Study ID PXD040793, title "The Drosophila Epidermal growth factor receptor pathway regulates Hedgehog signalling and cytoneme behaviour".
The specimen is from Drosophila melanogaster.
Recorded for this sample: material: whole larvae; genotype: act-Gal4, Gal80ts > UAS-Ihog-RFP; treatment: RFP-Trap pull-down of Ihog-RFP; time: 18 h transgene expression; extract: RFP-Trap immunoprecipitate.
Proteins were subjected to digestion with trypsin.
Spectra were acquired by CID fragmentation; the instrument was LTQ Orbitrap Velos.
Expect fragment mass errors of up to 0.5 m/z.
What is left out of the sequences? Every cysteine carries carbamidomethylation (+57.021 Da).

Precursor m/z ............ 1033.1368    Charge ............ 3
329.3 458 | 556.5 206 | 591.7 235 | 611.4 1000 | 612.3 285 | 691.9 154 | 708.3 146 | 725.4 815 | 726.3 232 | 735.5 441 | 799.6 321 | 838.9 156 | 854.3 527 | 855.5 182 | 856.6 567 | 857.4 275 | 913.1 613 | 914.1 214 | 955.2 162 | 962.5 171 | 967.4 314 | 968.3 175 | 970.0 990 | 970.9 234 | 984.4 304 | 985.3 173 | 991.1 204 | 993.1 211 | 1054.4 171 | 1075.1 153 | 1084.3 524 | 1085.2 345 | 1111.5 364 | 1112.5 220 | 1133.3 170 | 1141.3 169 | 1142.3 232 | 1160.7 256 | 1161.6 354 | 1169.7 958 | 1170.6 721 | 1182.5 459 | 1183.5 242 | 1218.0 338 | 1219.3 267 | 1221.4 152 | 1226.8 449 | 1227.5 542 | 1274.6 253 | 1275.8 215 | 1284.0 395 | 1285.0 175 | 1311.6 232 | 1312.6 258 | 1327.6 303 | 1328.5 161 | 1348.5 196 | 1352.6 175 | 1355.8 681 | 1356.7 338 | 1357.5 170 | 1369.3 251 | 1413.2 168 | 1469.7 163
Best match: AGGSNGSNN[Deamidated]GNNNNLNQSAEAGSIENPGKPGR - 0.50 or AGGSNGSN[Deamidated]NGNNNNLNQSAEAGSIENPGKPGR - 0.15 or AGGSN[Deamidated]GSNNGNNNNLNQSAEAGSIENPGKPGR - 0.10 or AGGSNGSNNGNNN[Deamidated]NLNQSAEAGSIENPGKPGR - 0.05
Ion assignments (first sequence):
329.3  y3+
611.4  y6+
725.4  y7+
854.3  y8+
967.4  y9+
1054.4  y10+
1111.5  y11+
556.5  y11++
1182.5  y12+
591.7  y12++
1311.6  y13+
691.9  y14++
1469.7  y15+
735.5  y15++
799.6  y16++
856.6  y17++
913.1  y18++
970.0  y19++
1084.3  y21++
1169.7  y23++
1227.5  y24++
1284.0  y25++
1327.6  y26++
1355.8  y27++
1413.2  y28++
708.3  y7-NH3+
1075.1  y21-H2O++
1160.7  y23-H2O++
1142.3  b13-NH3+
1141.3  y22++ or b13-H2O+
612.3  y6+ iso1
726.3  y7+ iso1
855.5  y8+ iso1
968.3  y9+ iso1
1112.5  y11+ iso1
1183.5  y12+ iso1